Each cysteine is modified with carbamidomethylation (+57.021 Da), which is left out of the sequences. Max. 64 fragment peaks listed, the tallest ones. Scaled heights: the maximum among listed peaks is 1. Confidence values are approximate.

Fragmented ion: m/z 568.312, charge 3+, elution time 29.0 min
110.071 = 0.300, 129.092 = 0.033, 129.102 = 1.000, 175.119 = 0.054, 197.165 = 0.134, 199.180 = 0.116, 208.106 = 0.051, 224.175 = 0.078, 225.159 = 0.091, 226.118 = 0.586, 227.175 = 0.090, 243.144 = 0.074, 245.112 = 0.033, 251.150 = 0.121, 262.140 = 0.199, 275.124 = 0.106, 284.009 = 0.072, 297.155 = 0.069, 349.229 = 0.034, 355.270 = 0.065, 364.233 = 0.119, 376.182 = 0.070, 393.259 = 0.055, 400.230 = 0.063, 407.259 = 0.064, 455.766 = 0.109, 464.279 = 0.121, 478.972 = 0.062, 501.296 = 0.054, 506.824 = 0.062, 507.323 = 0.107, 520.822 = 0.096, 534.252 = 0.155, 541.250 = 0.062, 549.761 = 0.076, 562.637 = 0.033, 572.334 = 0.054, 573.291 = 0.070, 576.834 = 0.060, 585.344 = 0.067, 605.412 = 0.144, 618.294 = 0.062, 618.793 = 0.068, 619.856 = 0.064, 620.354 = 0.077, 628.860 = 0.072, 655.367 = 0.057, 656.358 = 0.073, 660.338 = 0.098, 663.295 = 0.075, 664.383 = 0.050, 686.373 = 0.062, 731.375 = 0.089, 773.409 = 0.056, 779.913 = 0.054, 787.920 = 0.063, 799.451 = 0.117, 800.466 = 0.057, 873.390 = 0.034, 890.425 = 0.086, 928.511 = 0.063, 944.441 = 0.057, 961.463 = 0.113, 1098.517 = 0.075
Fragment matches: y2 = 262.140, y3 = 376.182, y5 = 534.252, y6 = 663.295, y8 = 890.425, y9 = 961.463, y10 = 1098.517, y10^2 = 549.761, y11^2 = 618.294, y13^2 = 731.375, y14^2 = 787.920, b3 = 355.270, b5 = 605.412, b7^2 = 407.259, b8^2 = 464.279, b9^2 = 520.822, b10^2 = 585.344, b11^2 = 628.860, b12^2 = 664.383, y2-NH3 = 245.112, y8-NH3 = 873.390, y9-NH3 = 944.441, y10-NH3^2 = 541.250, b2-H2O = 224.175, b2-NH3 = 225.159, b8-NH3^2 = 455.766, b10-NH3^2 = 576.834, b11-H2O^2 = 619.856, b11-NH3^2 = 620.354, b12-H2O^2 = 655.367, parent-NH3^3 = 562.637, int LL-CO = 199.180, int LL = 227.175, int NK = 243.144, int LH = 251.150, int HH = 275.124, int LLH = 364.233, int LLHH = 501.296, H immonium = 110.071, y11^2+i = 618.793
Sequences that fit:
  KLLLHHANIESANKD [high, 99%]
Modifications: none
Calculated monoisotopic mass: 1701.9162 Da
Backbone bonds with an ion: 13 of 14
Measured neutral mass: 1701.914 Da

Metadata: The sample was prepared from Homo sapiens. Fragmentation | HCD.